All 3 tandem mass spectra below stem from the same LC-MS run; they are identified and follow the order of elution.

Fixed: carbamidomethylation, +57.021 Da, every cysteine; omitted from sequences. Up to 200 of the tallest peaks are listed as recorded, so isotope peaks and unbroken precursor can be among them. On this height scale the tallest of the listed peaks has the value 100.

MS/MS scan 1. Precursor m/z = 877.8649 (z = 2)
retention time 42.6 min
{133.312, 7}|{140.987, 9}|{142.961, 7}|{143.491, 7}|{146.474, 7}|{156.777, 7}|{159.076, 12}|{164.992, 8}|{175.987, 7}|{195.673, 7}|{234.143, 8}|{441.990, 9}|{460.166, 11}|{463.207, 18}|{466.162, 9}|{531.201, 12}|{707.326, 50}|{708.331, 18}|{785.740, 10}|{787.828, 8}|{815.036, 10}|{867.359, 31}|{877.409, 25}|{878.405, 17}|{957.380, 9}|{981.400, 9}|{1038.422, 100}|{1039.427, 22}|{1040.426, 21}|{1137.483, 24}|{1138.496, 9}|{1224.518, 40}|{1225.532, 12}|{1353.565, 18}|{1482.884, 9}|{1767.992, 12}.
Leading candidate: ASGDAESVGNCPFCQR
Probability: 99%
Molecular formula: C69H107N23O27S2
Order not fixed by the main ion series: A1-S2, G3-A5, P12-F13, C14-R16
Peak labels:
y3 463.207
y5 707.326
y6 867.359
y7 981.400
y8 1038.422
y9 1137.483
y10 1224.518
y11 1353.565
b2 159.076
b6 531.201
y5+i 708.331
y8+i 1039.427
y8+2i 1040.426
y9+i 1138.496
y10+i 1225.532

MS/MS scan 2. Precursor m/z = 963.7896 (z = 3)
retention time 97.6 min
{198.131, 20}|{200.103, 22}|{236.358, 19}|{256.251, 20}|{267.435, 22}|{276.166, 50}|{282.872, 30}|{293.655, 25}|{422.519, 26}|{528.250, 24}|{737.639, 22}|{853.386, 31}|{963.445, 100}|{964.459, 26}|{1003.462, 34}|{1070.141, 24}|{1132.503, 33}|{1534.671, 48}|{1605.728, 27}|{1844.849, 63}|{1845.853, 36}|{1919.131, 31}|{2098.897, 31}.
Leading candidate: AQSATIGDTLSPAAATTAEEAMSVSHDTR
Probability: 90%
Molecular formula: C117H193N35O48S
Order not fixed by the main ion series: A1-Q2, S3-S11, P12-A14, T16-E19, A21-S25, H26-D27, T28-R29
Peak labels:
y2 276.166
y4 528.250
y9 1003.462
y10 1132.503
y14 1534.671
y15 1605.728
y18 1844.849
b2 200.103
y18+i 1845.853

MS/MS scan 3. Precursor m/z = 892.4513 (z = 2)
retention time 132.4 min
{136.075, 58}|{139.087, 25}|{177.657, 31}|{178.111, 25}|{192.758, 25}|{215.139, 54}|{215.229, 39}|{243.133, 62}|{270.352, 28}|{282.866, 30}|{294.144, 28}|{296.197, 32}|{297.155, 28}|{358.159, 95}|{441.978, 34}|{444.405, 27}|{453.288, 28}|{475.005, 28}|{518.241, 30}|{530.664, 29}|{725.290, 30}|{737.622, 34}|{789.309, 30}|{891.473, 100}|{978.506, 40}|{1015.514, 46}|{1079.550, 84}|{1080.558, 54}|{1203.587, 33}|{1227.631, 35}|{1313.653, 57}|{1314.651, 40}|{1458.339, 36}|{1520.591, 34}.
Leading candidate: LEDLSFTSPFCLQVK
Probability: 90%
Molecular formula: C81H126N18O25S
Order not fixed by the main ion series: L1-E2, S5-F6, S8-K15
Peak labels:
y8 978.506
y9 1079.550
y11 1313.653
b2 243.133
b3 358.159
a2 215.139
int. PFCL 518.241
y9+i 1080.558
y11+i 1314.651

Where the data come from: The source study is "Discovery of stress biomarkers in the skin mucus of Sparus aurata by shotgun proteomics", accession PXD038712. Sampled organism(s): Sparus aurata. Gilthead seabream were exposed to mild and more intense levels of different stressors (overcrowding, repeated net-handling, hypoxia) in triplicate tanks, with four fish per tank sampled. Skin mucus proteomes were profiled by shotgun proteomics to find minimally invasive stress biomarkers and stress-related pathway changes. The proteins underwent trypsin digestion. The measurements were made on Q Exactive.